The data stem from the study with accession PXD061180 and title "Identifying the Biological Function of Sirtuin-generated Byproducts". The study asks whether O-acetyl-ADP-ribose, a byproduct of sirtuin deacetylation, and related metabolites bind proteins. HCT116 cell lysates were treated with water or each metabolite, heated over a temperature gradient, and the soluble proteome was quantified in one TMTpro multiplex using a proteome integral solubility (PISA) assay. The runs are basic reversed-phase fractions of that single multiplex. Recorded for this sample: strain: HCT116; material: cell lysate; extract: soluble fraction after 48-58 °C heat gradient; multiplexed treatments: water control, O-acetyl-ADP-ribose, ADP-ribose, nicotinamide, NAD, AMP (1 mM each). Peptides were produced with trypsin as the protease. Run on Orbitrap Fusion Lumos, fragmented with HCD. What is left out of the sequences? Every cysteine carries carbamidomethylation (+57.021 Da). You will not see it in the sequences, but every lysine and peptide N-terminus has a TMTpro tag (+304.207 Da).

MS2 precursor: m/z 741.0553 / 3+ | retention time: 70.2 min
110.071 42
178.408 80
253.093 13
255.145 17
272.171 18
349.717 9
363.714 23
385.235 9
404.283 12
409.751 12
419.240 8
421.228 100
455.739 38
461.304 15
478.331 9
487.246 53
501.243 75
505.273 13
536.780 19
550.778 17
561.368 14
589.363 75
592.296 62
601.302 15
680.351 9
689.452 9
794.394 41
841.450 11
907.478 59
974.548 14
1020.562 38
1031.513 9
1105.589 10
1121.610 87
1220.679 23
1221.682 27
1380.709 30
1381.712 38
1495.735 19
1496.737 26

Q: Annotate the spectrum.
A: immonium H = 110.071 | int HD = 253.093 | y2-NH3+ = 255.145 | y2+ = 272.171 | b4++ = 363.714 | b1+ = 404.283 | y3+ = 419.240 | b5++ = 421.228 | b2+ = 461.304 | b6++ = 501.243 | b7++ = 550.778 | a3+ = 561.368 | b3+ = 589.363 | b8-H2O++ = 592.296 | b8++ = 601.302 | y5+ = 680.351 | y6+ = 794.394 | b5+ = 841.450 | y7+ = 907.478 | y8+ = 1020.562 | y9+ = 1121.610 | y10+ = 1220.679 | y10+ isotope = 1221.682 | y11+ = 1380.709 | y11+ isotope = 1381.712 | y12+ = 1495.735 | y12+ isotope = 1496.737

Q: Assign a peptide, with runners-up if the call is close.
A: {"VGQHDCVTIINNFFPR": "99%"}